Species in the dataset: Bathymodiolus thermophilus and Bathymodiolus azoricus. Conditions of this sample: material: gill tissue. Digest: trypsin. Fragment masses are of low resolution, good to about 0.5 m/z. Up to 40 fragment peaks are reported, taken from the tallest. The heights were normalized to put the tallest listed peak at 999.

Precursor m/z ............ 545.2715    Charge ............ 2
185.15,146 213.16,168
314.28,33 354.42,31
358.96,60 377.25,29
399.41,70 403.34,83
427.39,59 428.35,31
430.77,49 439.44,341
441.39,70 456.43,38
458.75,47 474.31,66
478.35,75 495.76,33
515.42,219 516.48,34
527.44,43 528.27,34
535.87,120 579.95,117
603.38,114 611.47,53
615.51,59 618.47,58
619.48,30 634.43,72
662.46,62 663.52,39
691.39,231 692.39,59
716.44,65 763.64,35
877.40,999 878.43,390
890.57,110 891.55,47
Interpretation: VIWGGEWDK
Reliability: 98%
Formula: C52H72N12O14
Calculated mass: 1088.5291 Da
Precursor error: -0.6 ppm
Neutral mass: 1088.528 Da
Order not fixed by the main ion series: G5-K9
Explained peaks:
877.40,y7
878.43,y7 M+1
439.44,y7 2+
691.39,y6
213.16,b2
185.15,a2
634.43,y5
399.41,b3
692.39,y6 M+1
456.43,b4
495.76,y8 2+